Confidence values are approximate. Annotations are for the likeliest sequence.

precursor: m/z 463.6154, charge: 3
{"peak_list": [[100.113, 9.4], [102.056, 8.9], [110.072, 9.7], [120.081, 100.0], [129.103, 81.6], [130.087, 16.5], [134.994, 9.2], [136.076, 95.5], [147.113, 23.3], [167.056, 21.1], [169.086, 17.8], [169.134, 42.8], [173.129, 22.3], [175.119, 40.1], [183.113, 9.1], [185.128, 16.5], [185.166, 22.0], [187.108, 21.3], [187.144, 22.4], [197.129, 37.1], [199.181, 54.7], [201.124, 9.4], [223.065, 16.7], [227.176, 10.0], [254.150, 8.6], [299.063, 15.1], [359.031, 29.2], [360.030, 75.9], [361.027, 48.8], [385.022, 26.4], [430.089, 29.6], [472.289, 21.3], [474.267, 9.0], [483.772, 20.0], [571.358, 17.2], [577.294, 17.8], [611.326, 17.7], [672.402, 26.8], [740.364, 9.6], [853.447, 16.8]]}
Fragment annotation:
ion	m/z
imm(E)	102.056
imm(H)	110.072
y1	175.119
a2	199.181
b2	227.176
y4	474.267
y8(2+)	483.772
y5	611.326
y6	740.364
y7	853.447
Putative peptide: IIPVLLEHGLER (0.99)
Mods: none
Matched intensity: 18%
Protein: DNA ligase 1 (LIG1, P18858)
Location: 516-527
Observed mass: 1387.824 Da
Order not shown by the fragments: P3-V4, G9-E11

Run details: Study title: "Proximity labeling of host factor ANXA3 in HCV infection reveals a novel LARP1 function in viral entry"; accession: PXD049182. Experimental condition: organism: Homo sapiens; hepatitis C virus; strain: Huh7.5; material: cell lysate streptavidin pull-down; extract: biotinylated proteins, streptavidin enrichment, in-gel trypsin digest. Cleaved with trypsin. These are HCD spectra acquired on Q Exactive.